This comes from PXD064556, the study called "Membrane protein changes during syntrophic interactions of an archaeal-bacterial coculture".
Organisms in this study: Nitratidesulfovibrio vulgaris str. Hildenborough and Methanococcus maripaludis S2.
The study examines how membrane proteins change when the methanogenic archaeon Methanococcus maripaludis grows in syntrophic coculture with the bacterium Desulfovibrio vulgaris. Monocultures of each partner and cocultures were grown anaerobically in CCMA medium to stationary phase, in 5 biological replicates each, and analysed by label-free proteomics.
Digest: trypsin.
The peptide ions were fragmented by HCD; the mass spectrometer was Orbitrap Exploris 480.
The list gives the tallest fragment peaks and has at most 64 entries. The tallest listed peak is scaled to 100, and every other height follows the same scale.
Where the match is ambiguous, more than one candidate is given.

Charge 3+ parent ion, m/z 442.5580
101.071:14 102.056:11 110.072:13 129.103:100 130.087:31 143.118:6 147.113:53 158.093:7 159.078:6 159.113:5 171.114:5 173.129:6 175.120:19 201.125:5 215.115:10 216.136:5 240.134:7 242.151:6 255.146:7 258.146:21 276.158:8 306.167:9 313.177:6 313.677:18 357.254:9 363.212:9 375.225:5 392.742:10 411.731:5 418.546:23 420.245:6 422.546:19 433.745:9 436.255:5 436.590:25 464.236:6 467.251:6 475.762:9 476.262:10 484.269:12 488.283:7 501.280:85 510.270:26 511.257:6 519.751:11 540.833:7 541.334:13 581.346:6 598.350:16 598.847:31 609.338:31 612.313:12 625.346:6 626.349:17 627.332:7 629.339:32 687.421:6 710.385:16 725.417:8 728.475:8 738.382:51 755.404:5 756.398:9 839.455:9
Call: VADMSLADYGRK (90%)
Calculated mass: 1324.6445 Da | Mass error: +5.8 ppm | Bond coverage: 3 of 11 | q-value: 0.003 | Protein match: Adenosylhomocysteinase (ahcY, Q72EH1) | Residues: 18-29 | Observed mass: 1324.652 Da
Peak identities: y1 +K at 147.113 | y7^2+ at 411.731 | b2 +VA at 171.114 | y1-H2O at 129.103 | y1-NH3 at 130.087 | a2 at 143.118 | a3 at 258.146